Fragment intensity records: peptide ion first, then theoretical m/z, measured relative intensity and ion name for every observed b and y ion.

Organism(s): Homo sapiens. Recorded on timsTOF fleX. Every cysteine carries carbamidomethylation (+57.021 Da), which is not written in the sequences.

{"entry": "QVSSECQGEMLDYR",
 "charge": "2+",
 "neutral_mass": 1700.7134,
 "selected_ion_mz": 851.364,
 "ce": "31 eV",
 "ions": {"338.182": [80, "y(2)"],"453.209": [100, "y(3)"],"531.241": [80, "b(5)"],"566.293": [67, "y(4)"],"819.330": [39, "b(7)"],"826.376": [50, "y(6)"],"883.398": [50, "y(7)"],"1249.519": [41, "b(11)"],"1387.562": [86, "y(11)"],"1474.594": [66, "y(12)"]}}

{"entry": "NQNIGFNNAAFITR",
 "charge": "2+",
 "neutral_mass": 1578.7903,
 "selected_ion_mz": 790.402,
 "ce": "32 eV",
 "ions": {"243.109": [32, "b(2)"],"357.152": [46, "b(3)"],"389.251": [20, "y(3)"],"470.236": [30, "b(4)"],"527.257": [18, "b(5)"],"536.319": [70, "y(4)"],"607.356": [33, "y(5)"],"674.326": [21, "b(6)"],"678.393": [20, "y(6)"],"788.369": [25, "b(7)"],"792.436": [16, "y(7)"],"902.411": [31, "b(8)"],"906.479": [18, "y(8)"],"1044.486": [13, "b(10)"],"1053.548": [13, "y(9)"],"1110.569": [100, "y(10)"],"1191.554": [15, "b(11)"],"1223.653": [18, "y(11)"],"1337.696": [20, "y(12)"]}}

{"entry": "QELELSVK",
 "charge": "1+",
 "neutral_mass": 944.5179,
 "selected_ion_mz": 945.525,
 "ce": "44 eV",
 "ions": {"446.297": [60, "y(4)"],"500.235": [35, "b(4)"],"575.340": [77, "y(5)"],"613.319": [57, "b(5)"],"688.424": [25, "y(6)"],"700.351": [100, "b(6)"],"817.467": [64, "y(7)"]}}

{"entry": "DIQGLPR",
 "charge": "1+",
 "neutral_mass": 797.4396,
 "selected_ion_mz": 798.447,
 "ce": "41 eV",
 "ions": {"357.177": [80, "b(3)"],"414.198": [100, "b(4)"],"442.277": [11, "y(4)"],"527.282": [42, "b(5)"],"570.336": [67, "y(5)"],"683.420": [92, "y(6)"]}}

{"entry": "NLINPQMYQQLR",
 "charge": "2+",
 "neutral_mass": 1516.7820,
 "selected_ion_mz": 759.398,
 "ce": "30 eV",
 "ions": {"228.134": [52, "b(2)"],"341.218": [100, "b(3)"],"416.262": [42, "y(3)"],"455.261": [48, "b(4)"],"544.320": [39, "y(4)"],"552.314": [44, "b(5)"],"680.373": [31, "b(6)"],"707.383": [48, "y(5)"],"811.413": [17, "b(7)"],"838.424": [17, "y(6)"],"966.483": [39, "y(7)"],"974.476": [28, "b(8)"],"1063.535": [66, "y(8)"],"1102.535": [41, "b(9)"],"1177.578": [38, "y(9)"],"1290.662": [25, "y(10)"]}}

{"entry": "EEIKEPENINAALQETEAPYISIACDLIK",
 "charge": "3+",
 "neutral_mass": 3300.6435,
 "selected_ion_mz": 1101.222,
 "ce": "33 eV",
 "ions": {"719.376": [100, "y(6)"],"832.460": [59, "y(7)"],"969.968": [76, "b(17)++"],"1005.487": [94, "b(18)++"],"1224.128": [99, "y(22)++"]}}

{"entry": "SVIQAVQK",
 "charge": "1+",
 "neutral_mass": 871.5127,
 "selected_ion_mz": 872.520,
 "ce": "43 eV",
 "ions": {"374.240": [97, "y(3)"],"445.277": [98, "y(4)"],"499.287": [88, "b(5)"],"573.336": [100, "y(5)"],"598.356": [92, "b(6)"],"686.420": [84, "y(6)"],"726.414": [83, "b(7)"]}}

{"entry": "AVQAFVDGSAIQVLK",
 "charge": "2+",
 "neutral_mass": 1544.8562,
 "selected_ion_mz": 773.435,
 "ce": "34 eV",
 "ions": {"299.171": [51, "b(3)"],"359.265": [52, "y(3)"],"370.208": [100, "b(4)"],"487.324": [27, "y(4)"],"517.277": [49, "b(5)"],"600.408": [49, "y(5)"],"616.345": [46, "b(6)"],"671.445": [78, "y(6)"],"731.372": [45, "b(7)"],"758.477": [31, "y(7)"],"815.499": [60, "y(8)"],"875.426": [40, "b(9)"],"930.525": [70, "y(9)"],"946.463": [10, "b(10)"],"1029.594": [53, "y(10)"],"1059.547": [49, "b(11)"],"1176.662": [61, "y(11)"],"1187.605": [8, "b(12)"],"1247.699": [94, "y(12)"]}}

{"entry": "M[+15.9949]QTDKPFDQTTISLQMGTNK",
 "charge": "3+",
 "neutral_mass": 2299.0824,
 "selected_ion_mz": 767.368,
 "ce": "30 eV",
 "ions": {"362.203": [18, "y(3)"],"377.149": [18, "b(3)"],"419.225": [9, "y(4)"],"439.724": [34, "y(8)++"],"490.213": [21, "b(8)++"],"496.266": [27, "y(9)++"],"546.790": [56, "y(10)++"],"550.265": [26, "y(5)"],"554.242": [32, "b(9)++"],"597.313": [26, "y(11)++"],"604.766": [21, "b(10)++"],"620.271": [16, "b(5)"],"655.290": [48, "b(11)++"],"678.324": [61, "y(6)"],"711.832": [49, "b(12)++"],"717.324": [26, "b(6)"],"755.348": [28, "b(13)++"],"791.408": [33, "y(7)"],"792.390": [34, "y(14)++"],"811.890": [13, "b(14)++"],"840.917": [35, "y(15)++"],"864.392": [15, "b(7)"],"875.919": [19, "b(15)++"],"878.440": [100, "y(8)"],"941.440": [16, "b(16)++"],"962.478": [23, "y(17)++"],"979.419": [14, "b(8)"],"991.524": [28, "y(9)"],"1013.002": [49, "y(18)++"],"1020.474": [26, "b(18)++"],"1077.496": [22, "b(19)++"],"1092.572": [19, "y(10)"],"1193.620": [7, "y(11)"],"1208.525": [8, "b(10)"],"1309.573": [14, "b(11)"],"1422.657": [15, "b(12)"]}}

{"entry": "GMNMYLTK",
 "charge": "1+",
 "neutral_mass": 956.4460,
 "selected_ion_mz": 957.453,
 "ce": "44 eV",
 "ions": {"303.112": [94, "b(3)"],"434.153": [86, "b(4)"],"524.308": [53, "y(4)"],"597.216": [77, "b(5)"],"655.348": [98, "y(5)"],"710.300": [100, "b(6)"],"811.348": [76, "b(7)"]}}

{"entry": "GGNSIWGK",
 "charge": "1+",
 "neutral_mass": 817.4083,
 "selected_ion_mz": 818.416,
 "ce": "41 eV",
 "ions": {"316.125": [24, "b(4)"],"390.214": [89, "y(3)"],"590.330": [53, "y(5)"],"615.289": [100, "b(6)"],"672.310": [61, "b(7)"],"704.373": [12, "y(6)"]}}